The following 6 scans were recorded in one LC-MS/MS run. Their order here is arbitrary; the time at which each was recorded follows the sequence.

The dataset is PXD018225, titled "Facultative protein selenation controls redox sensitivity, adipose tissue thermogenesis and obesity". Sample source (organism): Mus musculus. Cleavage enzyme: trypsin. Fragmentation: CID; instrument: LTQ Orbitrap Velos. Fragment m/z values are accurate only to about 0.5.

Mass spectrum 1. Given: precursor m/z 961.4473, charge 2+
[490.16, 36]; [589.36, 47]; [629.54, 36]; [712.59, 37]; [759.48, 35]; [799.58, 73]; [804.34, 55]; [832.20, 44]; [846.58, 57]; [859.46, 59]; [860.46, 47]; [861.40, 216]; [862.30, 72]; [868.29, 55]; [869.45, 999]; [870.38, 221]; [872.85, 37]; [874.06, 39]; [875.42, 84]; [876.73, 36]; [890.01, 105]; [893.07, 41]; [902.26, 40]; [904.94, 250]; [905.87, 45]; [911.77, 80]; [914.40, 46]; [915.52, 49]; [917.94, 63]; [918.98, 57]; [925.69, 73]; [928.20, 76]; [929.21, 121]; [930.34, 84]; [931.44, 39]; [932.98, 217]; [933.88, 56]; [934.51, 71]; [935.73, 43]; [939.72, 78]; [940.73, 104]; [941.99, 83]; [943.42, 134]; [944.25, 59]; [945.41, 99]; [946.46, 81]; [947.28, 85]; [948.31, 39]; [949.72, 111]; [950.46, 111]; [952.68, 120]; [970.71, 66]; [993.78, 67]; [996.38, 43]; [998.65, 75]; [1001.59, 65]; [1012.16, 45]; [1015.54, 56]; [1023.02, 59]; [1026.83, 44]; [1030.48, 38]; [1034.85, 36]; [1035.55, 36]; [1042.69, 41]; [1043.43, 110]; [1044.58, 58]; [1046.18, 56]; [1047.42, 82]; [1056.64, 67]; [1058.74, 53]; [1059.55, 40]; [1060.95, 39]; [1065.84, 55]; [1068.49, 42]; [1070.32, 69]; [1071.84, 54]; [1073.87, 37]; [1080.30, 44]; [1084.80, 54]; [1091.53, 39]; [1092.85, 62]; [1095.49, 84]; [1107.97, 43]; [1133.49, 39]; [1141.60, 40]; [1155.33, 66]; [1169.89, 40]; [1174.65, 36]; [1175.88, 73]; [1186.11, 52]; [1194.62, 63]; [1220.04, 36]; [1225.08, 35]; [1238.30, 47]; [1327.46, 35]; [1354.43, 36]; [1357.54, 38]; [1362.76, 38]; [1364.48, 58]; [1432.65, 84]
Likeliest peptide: (+42.01)-AAPPGEYFSVGSQVSC(+125.05)R
Match confidence: 0.99
Identified fragments: 490.16 [y(3)]; 589.36 [y(4)]; 804.34 [y(6)]; 861.40 [y(7)]; 862.30 [y(7) isotope]; 869.45 [y(15)++]; 875.42 [b(8)]; 904.94 [y(16)++]; 943.42 [y(8)-NH3]; 944.25 [y(8)-NH3 isotope]; 952.68 [prec-H2O++]; 1030.48 [y(9)-NH3]; 1043.43 [b(10)-H2O]; 1044.58 [b(10)-H2O isotope]; 1047.42 [y(9)]; 1194.62 [y(10)]; 1357.54 [y(11)]; 1432.65 [b(14)]
Retention time: 91.3 min

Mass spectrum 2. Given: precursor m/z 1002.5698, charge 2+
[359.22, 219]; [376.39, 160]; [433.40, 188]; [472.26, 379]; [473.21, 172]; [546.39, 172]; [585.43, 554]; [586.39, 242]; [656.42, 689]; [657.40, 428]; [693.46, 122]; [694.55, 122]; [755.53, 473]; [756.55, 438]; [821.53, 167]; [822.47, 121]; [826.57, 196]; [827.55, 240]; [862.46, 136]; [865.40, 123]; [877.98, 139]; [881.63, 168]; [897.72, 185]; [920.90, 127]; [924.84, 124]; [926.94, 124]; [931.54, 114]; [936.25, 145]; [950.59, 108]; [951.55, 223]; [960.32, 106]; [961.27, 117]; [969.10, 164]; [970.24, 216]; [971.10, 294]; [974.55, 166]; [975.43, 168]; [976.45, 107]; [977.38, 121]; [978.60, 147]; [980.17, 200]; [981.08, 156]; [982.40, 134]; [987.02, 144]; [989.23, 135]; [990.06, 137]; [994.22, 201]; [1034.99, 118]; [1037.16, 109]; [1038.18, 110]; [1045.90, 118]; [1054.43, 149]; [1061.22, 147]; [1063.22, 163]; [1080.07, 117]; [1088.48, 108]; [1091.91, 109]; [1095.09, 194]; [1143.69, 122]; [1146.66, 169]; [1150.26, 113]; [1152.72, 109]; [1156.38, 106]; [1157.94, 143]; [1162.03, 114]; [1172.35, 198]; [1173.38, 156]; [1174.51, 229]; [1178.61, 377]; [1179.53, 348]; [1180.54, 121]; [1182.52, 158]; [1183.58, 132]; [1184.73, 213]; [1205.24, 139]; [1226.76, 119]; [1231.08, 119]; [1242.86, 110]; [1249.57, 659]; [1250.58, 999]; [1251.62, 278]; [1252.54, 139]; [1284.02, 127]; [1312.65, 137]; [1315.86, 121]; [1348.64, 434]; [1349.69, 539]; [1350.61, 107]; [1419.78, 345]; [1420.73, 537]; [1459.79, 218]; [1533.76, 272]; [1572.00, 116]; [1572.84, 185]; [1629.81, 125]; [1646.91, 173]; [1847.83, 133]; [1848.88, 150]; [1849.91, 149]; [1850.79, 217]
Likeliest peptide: (+229.16)-ELLAVAC(+125.05)EQFLGK(+229.16)
Match confidence: 0.99
Identified fragments: 359.22 [b(1)]; 376.39 [y(1)]; 433.40 [y(2)]; 472.26 [b(2)]; 546.39 [y(3)]; 585.43 [b(3)]; 586.39 [b(3) isotope]; 656.42 [b(4)]; 693.46 [y(4)]; 755.53 [b(5)]; 821.53 [y(5)]; 826.57 [b(6)]; 950.59 [y(6)]; 1178.61 [y(7)]; 1179.53 [y(7) isotope]; 1249.57 [y(8)]; 1348.64 [y(9)]; 1419.78 [y(10)]
Retention time: 138.4 min

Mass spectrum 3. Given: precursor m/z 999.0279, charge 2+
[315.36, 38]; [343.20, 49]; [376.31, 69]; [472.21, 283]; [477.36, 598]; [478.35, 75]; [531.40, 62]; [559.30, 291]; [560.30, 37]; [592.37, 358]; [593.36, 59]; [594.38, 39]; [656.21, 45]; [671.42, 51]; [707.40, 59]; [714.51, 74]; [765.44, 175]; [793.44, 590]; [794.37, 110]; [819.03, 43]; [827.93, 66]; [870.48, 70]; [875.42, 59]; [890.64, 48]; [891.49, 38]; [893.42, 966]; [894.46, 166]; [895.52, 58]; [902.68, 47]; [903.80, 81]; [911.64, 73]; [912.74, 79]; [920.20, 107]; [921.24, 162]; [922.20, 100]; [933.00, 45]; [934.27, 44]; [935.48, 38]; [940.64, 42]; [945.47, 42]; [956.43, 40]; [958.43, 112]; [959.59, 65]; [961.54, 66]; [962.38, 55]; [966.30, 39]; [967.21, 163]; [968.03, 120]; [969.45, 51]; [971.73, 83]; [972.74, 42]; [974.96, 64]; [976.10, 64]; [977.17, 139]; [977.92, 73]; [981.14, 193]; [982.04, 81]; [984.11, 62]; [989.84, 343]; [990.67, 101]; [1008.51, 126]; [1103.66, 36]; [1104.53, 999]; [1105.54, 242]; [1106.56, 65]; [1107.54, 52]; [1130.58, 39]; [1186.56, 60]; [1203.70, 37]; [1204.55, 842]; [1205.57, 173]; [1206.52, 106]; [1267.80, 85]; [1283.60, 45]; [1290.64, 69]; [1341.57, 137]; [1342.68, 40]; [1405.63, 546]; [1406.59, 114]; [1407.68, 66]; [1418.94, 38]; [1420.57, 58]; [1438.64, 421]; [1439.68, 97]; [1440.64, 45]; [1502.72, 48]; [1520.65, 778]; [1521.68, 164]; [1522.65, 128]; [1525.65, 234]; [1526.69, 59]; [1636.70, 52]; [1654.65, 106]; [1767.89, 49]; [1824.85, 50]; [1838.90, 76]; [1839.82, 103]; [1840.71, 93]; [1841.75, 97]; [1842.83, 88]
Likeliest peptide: (+229.16)-IESPHPVDWDDTK(+229.16)
Match confidence: 0.99
Identified fragments: 343.20 [b(1)]; 376.31 [y(1)]; 472.21 [b(2)]; 477.36 [y(2)]; 478.35 [y(2) isotope]; 531.40 [a(3)]; 559.30 [b(3)]; 560.30 [b(3) isotope]; 592.37 [y(3)]; 593.36 [y(3) isotope]; 656.21 [b(4)]; 671.42 [y(9)++]; 707.40 [y(4)]; 765.44 [a(5)]; 793.44 [b(5)]; 794.37 [b(5) isotope]; 827.93 [y(12)++]; 875.42 [y(5)-H2O]; 893.42 [y(5)]; 894.46 [y(5) isotope]; 961.54 [a(7)]; 989.84 [prec-H2O++]; 1008.51 [y(6)]; 1104.53 [b(8)]; 1105.54 [b(8) isotope]; 1186.56 [y(8)-H2O]; 1204.55 [y(8)]; 1205.57 [y(8) isotope]; 1290.64 [b(9)]; 1341.57 [y(9)]; 1342.68 [y(9) isotope]; 1405.63 [b(10)]; 1406.59 [b(10) isotope]; 1420.57 [y(10)-H2O]; 1438.64 [y(10)]; 1439.68 [y(10) isotope]; 1502.72 [b(11)-H2O]; 1520.65 [b(11)]; 1521.68 [b(11) isotope]; 1525.65 [y(11)]; 1526.69 [y(11) isotope]; 1636.70 [y(12)-H2O]; 1654.65 [y(12)]
Retention time: 34.6 min

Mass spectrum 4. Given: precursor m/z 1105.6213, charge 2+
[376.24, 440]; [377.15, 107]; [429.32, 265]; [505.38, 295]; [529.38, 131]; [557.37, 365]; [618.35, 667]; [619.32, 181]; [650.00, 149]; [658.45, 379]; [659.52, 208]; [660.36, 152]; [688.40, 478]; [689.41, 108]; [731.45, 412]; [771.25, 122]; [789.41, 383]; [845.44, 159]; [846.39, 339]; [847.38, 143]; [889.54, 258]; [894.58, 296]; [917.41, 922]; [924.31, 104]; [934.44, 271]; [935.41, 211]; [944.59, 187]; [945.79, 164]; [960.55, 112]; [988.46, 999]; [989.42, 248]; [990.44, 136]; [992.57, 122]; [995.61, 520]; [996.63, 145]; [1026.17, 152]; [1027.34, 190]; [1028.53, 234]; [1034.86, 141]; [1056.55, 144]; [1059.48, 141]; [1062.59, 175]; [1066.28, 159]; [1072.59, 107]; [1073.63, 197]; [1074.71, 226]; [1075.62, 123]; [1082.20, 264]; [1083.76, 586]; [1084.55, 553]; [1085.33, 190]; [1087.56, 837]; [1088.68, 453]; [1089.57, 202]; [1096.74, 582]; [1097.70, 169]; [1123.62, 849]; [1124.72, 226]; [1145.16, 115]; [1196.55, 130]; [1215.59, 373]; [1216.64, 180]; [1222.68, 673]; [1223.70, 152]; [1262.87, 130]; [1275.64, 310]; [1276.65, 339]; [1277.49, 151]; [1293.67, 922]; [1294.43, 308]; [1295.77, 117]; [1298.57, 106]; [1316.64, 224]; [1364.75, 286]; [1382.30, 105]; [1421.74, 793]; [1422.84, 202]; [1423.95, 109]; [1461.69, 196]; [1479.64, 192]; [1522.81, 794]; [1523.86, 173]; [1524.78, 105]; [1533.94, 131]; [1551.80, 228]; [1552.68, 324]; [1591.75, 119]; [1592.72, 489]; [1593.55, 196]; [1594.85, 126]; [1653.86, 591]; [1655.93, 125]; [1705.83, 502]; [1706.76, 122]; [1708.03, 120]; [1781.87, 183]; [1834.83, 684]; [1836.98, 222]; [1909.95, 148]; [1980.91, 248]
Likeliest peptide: (+229.16)-AQQMTGAAVQTYLLEK(+229.16)
Match confidence: 0.99
Identified fragments: 376.24 [y(1)]; 377.15 [y(1) isotope]; 429.32 [b(2)]; 505.38 [y(2)]; 529.38 [a(3)]; 557.37 [b(3)]; 618.35 [y(3)]; 619.32 [y(3) isotope]; 688.40 [b(4)]; 689.41 [b(4) isotope]; 731.45 [y(4)]; 789.41 [b(5)]; 846.39 [b(6)]; 847.38 [b(6) isotope]; 894.58 [y(5)]; 917.41 [b(7)]; 988.46 [b(8)]; 989.42 [b(8) isotope]; 995.61 [y(6)]; 996.63 [y(6) isotope]; 1087.56 [b(9)]; 1088.68 [b(9) isotope]; 1096.74 [prec-H2O++]; 1123.62 [y(7)]; 1124.72 [y(7) isotope]; 1215.59 [b(10)]; 1216.64 [b(10) isotope]; 1222.68 [y(8)]; 1223.70 [y(8) isotope]; 1293.67 [y(9)]; 1298.57 [b(11)-H2O]; 1316.64 [b(11)]; 1364.75 [y(10)]; 1421.74 [y(11)]; 1422.84 [y(11) isotope]; 1461.69 [b(12)-H2O]; 1479.64 [b(12)]; 1522.81 [y(12)]; 1523.86 [y(12) isotope]; 1592.72 [b(13)]; 1593.55 [b(13) isotope]; 1653.86 [y(13)]; 1705.83 [b(14)]; 1706.76 [b(14) isotope]; 1781.87 [y(14)]; 1834.83 [b(15)]; 1909.95 [y(15)]
Retention time: 68.2 min

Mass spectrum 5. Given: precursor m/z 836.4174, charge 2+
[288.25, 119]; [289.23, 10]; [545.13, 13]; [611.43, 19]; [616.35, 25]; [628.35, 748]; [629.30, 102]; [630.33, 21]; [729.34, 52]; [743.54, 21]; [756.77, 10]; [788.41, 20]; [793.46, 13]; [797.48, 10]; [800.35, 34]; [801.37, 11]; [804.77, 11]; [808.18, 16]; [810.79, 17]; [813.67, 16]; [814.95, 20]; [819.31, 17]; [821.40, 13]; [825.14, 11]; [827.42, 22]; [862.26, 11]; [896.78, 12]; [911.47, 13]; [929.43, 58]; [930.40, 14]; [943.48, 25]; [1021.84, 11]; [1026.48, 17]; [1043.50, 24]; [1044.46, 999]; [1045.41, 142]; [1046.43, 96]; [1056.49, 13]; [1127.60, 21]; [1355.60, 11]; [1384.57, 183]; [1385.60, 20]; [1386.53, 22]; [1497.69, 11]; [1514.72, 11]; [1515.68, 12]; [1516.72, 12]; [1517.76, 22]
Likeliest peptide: (+229.16)-SC(+125.05)ALAEDPQDLR
Match confidence: 0.99
Identified fragments: 288.25 [y(2)]; 616.35 [b(3)]; 628.35 [y(5)]; 629.30 [y(5) isotope]; 729.34 [b(4)]; 743.54 [y(6)]; 800.35 [b(5)]; 801.37 [b(5) isotope]; 827.42 [prec-H2O++]; 911.47 [b(6)-H2O]; 929.43 [b(6)]; 930.40 [b(6) isotope]; 943.48 [y(8)]; 1026.48 [b(7)-H2O]; 1044.46 [b(7)]; 1045.41 [b(7) isotope]; 1127.60 [y(10)]; 1384.57 [b(10)]; 1385.60 [b(10) isotope]; 1497.69 [b(11)]
Retention time: 37.7 min

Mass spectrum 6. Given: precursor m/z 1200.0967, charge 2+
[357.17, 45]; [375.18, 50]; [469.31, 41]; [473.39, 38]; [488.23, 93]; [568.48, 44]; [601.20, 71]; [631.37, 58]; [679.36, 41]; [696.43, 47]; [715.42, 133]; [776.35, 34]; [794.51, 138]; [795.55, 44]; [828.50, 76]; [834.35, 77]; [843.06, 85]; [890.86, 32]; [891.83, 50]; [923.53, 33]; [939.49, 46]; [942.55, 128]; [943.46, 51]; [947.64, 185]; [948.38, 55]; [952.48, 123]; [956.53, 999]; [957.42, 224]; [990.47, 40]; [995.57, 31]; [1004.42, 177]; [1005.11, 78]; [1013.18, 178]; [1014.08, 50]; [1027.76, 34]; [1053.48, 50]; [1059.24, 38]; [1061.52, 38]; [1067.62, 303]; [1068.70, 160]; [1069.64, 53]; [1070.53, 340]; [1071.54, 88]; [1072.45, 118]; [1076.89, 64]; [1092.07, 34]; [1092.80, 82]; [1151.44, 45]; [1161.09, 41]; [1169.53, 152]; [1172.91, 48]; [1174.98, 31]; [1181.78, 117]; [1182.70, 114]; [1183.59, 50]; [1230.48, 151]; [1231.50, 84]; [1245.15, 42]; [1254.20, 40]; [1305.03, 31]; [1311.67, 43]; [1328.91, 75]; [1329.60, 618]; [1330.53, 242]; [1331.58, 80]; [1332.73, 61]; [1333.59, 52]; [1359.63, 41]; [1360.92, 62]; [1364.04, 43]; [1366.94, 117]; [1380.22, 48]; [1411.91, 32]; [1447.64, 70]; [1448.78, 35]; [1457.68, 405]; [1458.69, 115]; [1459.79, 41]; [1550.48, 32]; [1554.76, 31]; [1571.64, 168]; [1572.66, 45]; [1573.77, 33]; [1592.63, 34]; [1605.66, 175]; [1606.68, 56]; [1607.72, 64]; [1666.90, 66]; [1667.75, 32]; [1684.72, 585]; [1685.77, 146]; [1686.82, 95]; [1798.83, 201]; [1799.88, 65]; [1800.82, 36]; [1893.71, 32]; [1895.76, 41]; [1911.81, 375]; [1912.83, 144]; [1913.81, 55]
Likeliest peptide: (+229.16)-VSNTYGTDYVQNLNLLQC(+125.05)
Match confidence: 0.99
Identified fragments: 357.17 [y(2)-H2O]; 375.18 [y(2)]; 488.23 [y(3)]; 601.20 [y(4)]; 631.37 [b(4)]; 715.42 [y(5)]; 776.35 [b(5)-H2O]; 794.51 [b(5)]; 795.55 [b(5) isotope]; 828.50 [y(6)]; 834.35 [b(6)-NH3]; 942.55 [y(7)]; 943.46 [y(7) isotope]; 952.48 [b(7)]; 1053.48 [y(8)-NH3]; 1067.62 [b(8)]; 1068.70 [b(8) isotope]; 1070.53 [y(8)]; 1071.54 [y(8) isotope]; 1169.53 [y(9)]; 1230.48 [b(9)]; 1231.50 [b(9) isotope]; 1311.67 [b(10)-H2O]; 1329.60 [b(10)]; 1330.53 [b(10) isotope]; 1447.64 [y(11)]; 1448.78 [y(11) isotope]; 1457.68 [b(11)]; 1458.69 [b(11) isotope]; 1554.76 [b(12)-NH3]; 1571.64 [b(12)]; 1572.66 [b(12) isotope]; 1605.66 [y(13)]; 1606.68 [y(13) isotope]; 1666.90 [b(13)-H2O]; 1684.72 [b(13)]; 1685.77 [b(13) isotope]; 1798.83 [b(14)]; 1799.88 [b(14) isotope]; 1911.81 [b(15)]; 1912.83 [b(15) isotope]
Retention time: 119.9 min